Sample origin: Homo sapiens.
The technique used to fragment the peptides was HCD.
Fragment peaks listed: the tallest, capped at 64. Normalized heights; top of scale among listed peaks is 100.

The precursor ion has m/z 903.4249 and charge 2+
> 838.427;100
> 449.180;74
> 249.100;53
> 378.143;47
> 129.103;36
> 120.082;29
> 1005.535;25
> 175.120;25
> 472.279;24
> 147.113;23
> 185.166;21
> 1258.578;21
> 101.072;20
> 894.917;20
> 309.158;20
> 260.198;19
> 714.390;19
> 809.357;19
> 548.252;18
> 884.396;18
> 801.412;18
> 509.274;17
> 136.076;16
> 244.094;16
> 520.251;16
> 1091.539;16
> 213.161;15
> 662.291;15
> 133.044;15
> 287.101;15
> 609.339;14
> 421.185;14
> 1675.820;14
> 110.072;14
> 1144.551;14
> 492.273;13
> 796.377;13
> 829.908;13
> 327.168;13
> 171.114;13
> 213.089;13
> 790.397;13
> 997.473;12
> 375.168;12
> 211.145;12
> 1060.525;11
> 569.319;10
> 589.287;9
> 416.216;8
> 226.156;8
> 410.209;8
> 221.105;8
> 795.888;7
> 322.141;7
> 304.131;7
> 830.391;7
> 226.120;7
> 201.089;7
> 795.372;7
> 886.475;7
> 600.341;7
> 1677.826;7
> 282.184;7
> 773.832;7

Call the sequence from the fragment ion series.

The precursor is at m/z 903.4249, its charge is 2+, and its neutral mass is 1804.835 Da.

Take water plus a proton (19.018) as the start and read the y series from the C-terminus:
y1 147.113: +128.095 = K
y2 260.198: +113.085 = L/I
y4 472.279: +212.081 = maybe D + P; order not shown
y5 609.339: +137.060 = H
y7 884.396: +275.057 = maybe C(+57.02) + D; order not shown
y8 997.473: +113.077 = L/I
y9 1144.551: +147.078 = F
Final y -> MH+: 661.29 = unidentified residues

b ladder, starting at 1.007 for a proton, read from the N-terminus:
b2 249.100: +248.093 = maybe M(+15.99) + T; order not shown
b3 378.143: +129.043 = E
b4 449.180: +71.037 = A
b5 548.252: +99.072 = V
b6 662.291: +114.039 = N
b7 809.357: +147.066 = F

From these steps alone: [248.093]EAVNFL[275.057]H[212.081]LK. Leu and Ile weigh the same, so both are written L.

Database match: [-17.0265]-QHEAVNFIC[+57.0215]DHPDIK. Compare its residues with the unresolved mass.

Gap 248.093 -> [-17.0265]-QH (248.091)
Gap 275.057 -> C[+57.0215]D (275.058)
Gap 212.081 -> PD (212.080)
Whole peptide: calculated 1804.820 Da, measured 1804.835.

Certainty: 0.99
Ion assignments:
449.180 → b4
249.100 → b2
378.143 → b3
129.103 → y1-H2O
120.082 → F immonium
472.279 → y4
147.113 → y1
101.072 → Q immonium
894.917 → prec-NH3^2+
260.198 → y2
809.357 → b7
548.252 → b5
884.396 → y7
520.251 → a5
662.291 → b6
133.044 → C(cam) immonium
609.339 → y5
421.185 → a4
110.072 → H immonium
1144.551 → y9
997.473 → y8
221.105 → a2
773.832 → b13^2+